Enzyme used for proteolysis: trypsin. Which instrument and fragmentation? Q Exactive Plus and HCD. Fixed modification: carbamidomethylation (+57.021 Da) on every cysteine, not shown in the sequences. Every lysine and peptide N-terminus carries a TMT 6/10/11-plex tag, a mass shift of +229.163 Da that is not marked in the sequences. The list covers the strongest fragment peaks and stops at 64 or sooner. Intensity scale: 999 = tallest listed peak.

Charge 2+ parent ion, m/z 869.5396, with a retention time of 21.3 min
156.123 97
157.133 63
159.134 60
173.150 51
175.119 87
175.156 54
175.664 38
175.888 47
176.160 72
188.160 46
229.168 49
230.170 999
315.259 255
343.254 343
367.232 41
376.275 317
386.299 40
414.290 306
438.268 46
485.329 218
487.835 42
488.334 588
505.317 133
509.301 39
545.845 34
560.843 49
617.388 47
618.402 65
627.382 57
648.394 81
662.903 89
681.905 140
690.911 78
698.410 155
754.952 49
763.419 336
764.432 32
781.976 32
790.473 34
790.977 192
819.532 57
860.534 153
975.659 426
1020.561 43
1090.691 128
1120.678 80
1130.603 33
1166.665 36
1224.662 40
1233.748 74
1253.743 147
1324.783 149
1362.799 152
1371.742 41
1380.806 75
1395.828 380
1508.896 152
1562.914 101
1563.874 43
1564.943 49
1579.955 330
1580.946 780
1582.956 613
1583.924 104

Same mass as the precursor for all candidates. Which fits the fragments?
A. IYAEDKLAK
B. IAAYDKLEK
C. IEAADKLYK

Selected: B, IAAYDKLEK.

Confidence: 0.99
Marked peaks: 376.275 (y1 +K) | 505.317 (y2 +E) | 618.402 (y3 +L) | 975.659 (y4 +K) | 488.334 (y4 2+) | 1090.691 (y5 +D) | 545.845 (y5 2+) | 1253.743 (y6 +Y) | 627.382 (y6 2+) | 1324.783 (y7 +A) | 662.903 (y7 2+) | 1395.828 (y8 +A) | 698.410 (y8 2+) | 343.254 (b1 +I) | 414.290 (b2 +A) | 485.329 (b3 +A) | 648.394 (b4 +Y) | 763.419 (b5 +D) | 1120.678 (b6 +K) | 560.843 (b6 2+) | 1233.748 (b7 +L) | 617.388 (b7 2+) | 1362.799 (b8 +E) | 681.905 (b8 2+) | 315.259 (a1) | 386.299 (a2) | 860.534 (p-H2O 2+) | 230.170 (cleaved tag)